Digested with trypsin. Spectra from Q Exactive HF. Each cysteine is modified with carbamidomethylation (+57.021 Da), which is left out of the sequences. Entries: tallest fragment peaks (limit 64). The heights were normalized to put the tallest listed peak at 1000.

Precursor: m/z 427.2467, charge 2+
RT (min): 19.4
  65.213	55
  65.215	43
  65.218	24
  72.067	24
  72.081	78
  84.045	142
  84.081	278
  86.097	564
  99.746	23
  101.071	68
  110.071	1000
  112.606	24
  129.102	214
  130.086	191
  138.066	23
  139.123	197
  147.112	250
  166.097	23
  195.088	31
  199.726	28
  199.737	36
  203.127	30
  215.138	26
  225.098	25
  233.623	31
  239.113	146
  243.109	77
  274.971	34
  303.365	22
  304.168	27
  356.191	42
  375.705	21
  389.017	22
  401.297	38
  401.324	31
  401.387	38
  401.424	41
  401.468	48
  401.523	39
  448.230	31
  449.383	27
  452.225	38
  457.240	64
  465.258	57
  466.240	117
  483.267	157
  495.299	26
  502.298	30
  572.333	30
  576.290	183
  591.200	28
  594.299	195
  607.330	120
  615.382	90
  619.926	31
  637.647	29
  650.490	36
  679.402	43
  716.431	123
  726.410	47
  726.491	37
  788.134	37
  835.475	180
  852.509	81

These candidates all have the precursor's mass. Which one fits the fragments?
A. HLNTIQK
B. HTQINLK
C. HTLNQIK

Result: C, HTLNQIK. Matched b and y ions: 4 for A, 5 for B and 8 for C.

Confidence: 99%
Fragment assignments: [(110.07, "imm. H"), (86.10, "imm. L/I"), (84.08, "imm. K-NH3"), (147.11, "y1"), (129.10, "y1-H2O"), (594.30, "b5"), (130.09, "y1-NH3"), (576.29, "b5-H2O"), (239.11, "b2"), (84.05, "imm. Q-NH3"), (716.43, "y6"), (466.24, "b4"), (615.38, "y5"), (243.11, "internal NQ"), (101.07, "imm. Q"), (457.24, "internal TLNQ"), (356.19, "internal LNQ"), (233.62, "b4^2"), (448.23, "b4-H2O"), (502.30, "y4"), (215.14, "internal TL")]